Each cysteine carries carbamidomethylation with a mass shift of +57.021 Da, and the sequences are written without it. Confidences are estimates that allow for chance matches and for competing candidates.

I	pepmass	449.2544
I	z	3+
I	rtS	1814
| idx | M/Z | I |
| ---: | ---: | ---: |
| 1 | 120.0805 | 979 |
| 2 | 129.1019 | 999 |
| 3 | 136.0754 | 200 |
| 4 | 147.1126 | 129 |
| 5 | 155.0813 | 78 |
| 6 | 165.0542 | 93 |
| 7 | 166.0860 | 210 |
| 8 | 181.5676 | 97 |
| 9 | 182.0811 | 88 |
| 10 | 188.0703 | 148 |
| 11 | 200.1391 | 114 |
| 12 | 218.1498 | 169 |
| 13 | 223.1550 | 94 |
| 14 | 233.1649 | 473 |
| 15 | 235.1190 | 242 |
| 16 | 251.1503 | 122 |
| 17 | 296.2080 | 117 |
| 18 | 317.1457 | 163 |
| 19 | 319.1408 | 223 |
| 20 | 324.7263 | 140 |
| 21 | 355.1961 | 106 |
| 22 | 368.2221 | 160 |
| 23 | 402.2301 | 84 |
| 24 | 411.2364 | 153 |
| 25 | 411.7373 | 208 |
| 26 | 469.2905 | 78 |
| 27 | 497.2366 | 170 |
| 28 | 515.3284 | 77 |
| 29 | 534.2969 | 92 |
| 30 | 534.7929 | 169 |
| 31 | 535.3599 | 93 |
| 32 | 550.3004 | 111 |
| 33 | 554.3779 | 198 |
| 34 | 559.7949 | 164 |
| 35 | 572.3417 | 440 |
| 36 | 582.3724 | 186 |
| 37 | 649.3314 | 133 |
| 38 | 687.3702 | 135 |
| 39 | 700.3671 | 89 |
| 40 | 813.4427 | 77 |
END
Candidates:
  FLQAAKDPSAVAK - 90%
PTMs: none
Molecular formula: C61H100N16O18
Calculated mass: 1344.7402 Da
Error: +0.9 ppm
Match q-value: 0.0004
From protein: Glucose-6-phosphate isomerase (GPI, P06744)
Taxon: Homo sapiens
Precursor neutral mass: 1344.741 Da
Order not shown by the fragments: F1-K6, P8-V11
Peak labels: y1 at 147.1126 | y2 at 218.1498 | y6 at 572.3417 | y7 at 687.3702 | y1-18 at 129.1019 | y2-18 at 200.1391 | y11-18^2+ at 534.2969 | y11-17^2+ at 534.7929 | a2 at 233.1649 | int. PSAV at 355.1961 | imm. F at 120.0805

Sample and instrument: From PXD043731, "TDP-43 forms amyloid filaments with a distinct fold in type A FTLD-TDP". The material is from Homo sapiens. enzyme=chymotrypsin. The instrument in this experiment was Orbitrap Eclipse; ions were fragmented by HCD.